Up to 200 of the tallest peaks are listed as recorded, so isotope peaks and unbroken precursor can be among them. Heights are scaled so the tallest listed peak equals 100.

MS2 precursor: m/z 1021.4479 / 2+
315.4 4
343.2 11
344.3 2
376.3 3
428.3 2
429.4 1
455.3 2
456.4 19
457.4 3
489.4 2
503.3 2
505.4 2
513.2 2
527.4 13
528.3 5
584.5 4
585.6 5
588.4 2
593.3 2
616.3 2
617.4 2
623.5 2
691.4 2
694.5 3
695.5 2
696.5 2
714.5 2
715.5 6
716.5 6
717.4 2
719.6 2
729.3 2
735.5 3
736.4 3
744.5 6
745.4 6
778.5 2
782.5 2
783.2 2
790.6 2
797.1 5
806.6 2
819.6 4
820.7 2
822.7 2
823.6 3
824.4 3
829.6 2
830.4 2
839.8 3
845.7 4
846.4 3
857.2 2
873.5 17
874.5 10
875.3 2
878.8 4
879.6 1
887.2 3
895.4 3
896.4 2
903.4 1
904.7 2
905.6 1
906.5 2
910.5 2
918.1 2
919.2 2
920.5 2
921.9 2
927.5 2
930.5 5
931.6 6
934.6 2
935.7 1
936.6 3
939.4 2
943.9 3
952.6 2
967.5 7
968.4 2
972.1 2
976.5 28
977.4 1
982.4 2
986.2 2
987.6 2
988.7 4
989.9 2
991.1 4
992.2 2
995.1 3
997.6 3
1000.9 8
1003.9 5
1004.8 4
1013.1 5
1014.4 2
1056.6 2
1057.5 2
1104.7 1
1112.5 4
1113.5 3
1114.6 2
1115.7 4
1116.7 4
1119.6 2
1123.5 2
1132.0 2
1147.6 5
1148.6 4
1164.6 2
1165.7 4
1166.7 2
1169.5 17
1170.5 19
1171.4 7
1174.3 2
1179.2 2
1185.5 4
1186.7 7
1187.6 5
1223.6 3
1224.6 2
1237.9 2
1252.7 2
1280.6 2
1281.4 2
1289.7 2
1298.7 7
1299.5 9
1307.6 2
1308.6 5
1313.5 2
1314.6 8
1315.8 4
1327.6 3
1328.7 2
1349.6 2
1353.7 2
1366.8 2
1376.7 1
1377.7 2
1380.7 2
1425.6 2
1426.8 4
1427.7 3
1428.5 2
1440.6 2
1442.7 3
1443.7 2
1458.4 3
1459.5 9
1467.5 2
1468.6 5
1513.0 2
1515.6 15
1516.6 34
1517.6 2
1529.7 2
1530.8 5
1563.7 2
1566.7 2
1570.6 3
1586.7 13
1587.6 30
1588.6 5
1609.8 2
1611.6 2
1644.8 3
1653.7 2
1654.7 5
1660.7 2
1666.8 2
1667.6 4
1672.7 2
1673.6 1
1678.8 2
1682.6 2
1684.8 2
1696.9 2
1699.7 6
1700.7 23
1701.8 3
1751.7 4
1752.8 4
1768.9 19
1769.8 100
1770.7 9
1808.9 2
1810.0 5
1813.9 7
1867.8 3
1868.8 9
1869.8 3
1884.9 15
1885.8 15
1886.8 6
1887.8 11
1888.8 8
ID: (+229.16)-LLAGC(+57.02)EGGC(+57.02)C(+57.02)C(+57.02)WDVR (0.99)
Mods: a TMT 6/10/11-plex tag on the N-terminus, carbamidomethylation on C5, carbamidomethylation on C9, carbamidomethylation on C10 and carbamidomethylation on C11
Chemical formula: C80[13C]4H133N24[15N]O26S4
Theoretical neutral mass: 2040.8841 Da
Precursor error: -1.4 ppm
Matched intensity: 20%
Bond coverage: 12 of 14
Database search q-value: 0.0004
Protein match: Leucine-rich repeat and WD repeat-containing protein 1 (LRWD1, Q9UFC0)
Residues: 459-473
Measured neutral mass: 2040.881 Da
Ions assigned:
1768.9 b13
456.4 b2
873.5 b6
1169.5 y9
1515.6 y12
527.4 b3
1586.7 y13
343.2 b1
874.5 b6 iso1
1699.7 y14
744.5 b5
930.5 b7
1147.6 b9
584.5 b4
1148.6 b9 iso1
1112.5 y8
315.4 a1
1113.5 y8 iso1
457.4 b2 iso1
895.4 y6
1867.8 b14
735.5 y5
1307.6 b10
1653.7 b12
896.4 y6 iso1
1119.6 a9

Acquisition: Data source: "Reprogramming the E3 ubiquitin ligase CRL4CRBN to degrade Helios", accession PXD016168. The sample was sourced from Homo sapiens. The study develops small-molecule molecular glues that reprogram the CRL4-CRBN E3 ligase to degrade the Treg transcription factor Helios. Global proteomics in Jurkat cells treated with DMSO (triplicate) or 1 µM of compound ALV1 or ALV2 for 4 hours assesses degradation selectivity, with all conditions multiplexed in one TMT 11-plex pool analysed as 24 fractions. Sample details: run type: fraction series; strain: Jurkat; material: cells; health: T-cell acute lymphoblastic leukemia cell line; time: 4 hours; tmt channels: vehicle (DMSO) x3, ALV1 1 µM, ALV2 1 µM; fraction: 22. Protease for the digest: trypsin. Acquisition details: instrument Orbitrap Fusion Lumos, fragmentation CID. Fragment masses are of low resolution, good to about 0.5 m/z.